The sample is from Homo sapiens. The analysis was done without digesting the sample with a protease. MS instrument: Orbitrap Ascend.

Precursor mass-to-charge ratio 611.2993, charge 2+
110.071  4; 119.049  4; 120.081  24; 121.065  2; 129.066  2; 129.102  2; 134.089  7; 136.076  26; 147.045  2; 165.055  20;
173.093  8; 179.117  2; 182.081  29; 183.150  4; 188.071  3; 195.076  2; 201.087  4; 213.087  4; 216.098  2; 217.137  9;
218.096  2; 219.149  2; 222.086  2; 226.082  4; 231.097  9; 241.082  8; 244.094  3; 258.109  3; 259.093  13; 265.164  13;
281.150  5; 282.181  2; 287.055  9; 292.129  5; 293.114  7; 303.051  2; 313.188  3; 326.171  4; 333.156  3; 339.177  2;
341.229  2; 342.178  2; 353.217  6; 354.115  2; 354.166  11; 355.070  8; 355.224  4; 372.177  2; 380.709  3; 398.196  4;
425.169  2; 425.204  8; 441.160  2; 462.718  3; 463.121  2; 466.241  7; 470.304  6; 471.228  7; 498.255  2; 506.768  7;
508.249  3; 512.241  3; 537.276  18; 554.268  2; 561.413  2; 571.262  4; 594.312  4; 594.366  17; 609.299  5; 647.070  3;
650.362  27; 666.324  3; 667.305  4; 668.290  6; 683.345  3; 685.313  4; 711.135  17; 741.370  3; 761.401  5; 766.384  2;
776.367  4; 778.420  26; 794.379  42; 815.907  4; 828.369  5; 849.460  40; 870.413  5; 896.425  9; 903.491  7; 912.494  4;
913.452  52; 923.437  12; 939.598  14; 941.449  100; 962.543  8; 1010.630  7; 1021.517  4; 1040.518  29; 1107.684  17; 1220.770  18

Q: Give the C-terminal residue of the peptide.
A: Tyrosine (Y)

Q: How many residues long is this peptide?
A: 11 residues.

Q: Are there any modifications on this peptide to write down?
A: Modifications to report: none.

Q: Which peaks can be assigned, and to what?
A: y1 +Y = 182.08, y2 +V = 281.15, y9 = 1021.52, b2 +AE = 201.09, b3 +G = 258.11, b5 +IH = 508.25, b6 +T = 609.30, b7 +G = 666.32, b8 +Q = 794.38, b9 +F = 941.45, b9(2+) = 471.23, b10 +V = 1040.52, b8-H2O = 776.37, b9-H2O = 923.44, b9-NH3(2+) = 462.72, a2 = 173.09, a8 = 766.38, a9 = 913.45, internal-GQF = 333.16, imm. H = 110.07, imm. F = 120.08, imm. Y = 136.08

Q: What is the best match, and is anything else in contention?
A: AEGIHTGQFVY (almost certain)
Likely also present: EEIAQLARQY/2 at m/z 610.82, with b2 = 259.09, b3 = 372.18, y3 = 466.24, y4 = 537.28, y5 = 650.36, y6 = 778.42, y7 = 849.46, y8 = 962.54